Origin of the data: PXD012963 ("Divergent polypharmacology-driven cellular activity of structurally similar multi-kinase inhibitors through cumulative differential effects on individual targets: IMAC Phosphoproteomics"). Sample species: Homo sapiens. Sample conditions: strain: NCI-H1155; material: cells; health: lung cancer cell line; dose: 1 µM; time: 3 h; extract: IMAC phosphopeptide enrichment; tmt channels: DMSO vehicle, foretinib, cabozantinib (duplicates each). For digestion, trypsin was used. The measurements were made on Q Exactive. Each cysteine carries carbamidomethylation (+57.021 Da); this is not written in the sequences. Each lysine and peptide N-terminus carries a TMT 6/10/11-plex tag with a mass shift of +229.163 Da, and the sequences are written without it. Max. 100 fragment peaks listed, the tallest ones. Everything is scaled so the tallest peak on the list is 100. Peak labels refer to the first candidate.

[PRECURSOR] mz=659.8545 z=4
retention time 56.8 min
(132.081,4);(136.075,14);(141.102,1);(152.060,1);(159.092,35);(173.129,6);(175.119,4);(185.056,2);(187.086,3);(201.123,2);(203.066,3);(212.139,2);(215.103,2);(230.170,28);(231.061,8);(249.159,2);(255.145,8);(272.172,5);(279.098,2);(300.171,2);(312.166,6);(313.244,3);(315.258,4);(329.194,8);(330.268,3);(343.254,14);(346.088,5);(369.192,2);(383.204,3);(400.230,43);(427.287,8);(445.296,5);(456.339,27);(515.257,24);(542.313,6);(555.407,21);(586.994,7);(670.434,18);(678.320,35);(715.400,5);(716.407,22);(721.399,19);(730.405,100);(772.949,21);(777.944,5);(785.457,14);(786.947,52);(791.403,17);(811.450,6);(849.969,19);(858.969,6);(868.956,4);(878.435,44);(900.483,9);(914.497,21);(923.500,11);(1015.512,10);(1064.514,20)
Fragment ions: 175.119 y1 +R, 272.172 y2 +P, 329.194 y3 +G, 400.230 y4 +A, 515.257 y5 +D, 678.320 y6 +Y, 791.403 y7 +L, 878.435 y8 +S, 1064.514 y9 +W, 811.450 y12 2+ +SKI, 868.956 y13 2+ +D, 343.254 b1 +I, 456.339 b2 +I, 555.407 b3 +V, 670.434 b4 +D, 785.457 b5 +D, 900.483 b6 +D, 1015.512 b7 +D, 730.405 b9 2+ +SK, 786.947 b10 2+ +I, 923.500 b12 2+ +WS, 255.145 y2-NH3, 312.166 y3-NH3, 383.204 y4-NH3, 721.399 b9-H2O 2+, 777.944 b10-H2O 2+, 914.497 b12-H2O 2+, 315.258 a1, 173.129 internal-SL-CO, 185.056 internal-DS-H2O, 201.123 internal-SL, 203.066 internal-DS, 215.103 internal-VD, 231.061 internal-DD, 279.098 internal-YD, 300.171 internal-IW, 346.088 internal-DDD, 427.287 internal-SK-H2O, 445.296 internal-SK, 136.075 immonium Y, 159.092 immonium W, 230.170 intact tag
Suggested sequence: IIVDDDDSKIWSLYDAGPR
Est. probability: 99%
Elemental formula: C113[13C]8H188N26[15N]2O37
Monoisotopic mass: 2635.3899 Da
Matched intensity: 86%
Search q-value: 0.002
Source protein: Maspardin (SPG21, Q9NZD8)
Protein's organism: Homo sapiens
Residues the ladder does not order: S8-K9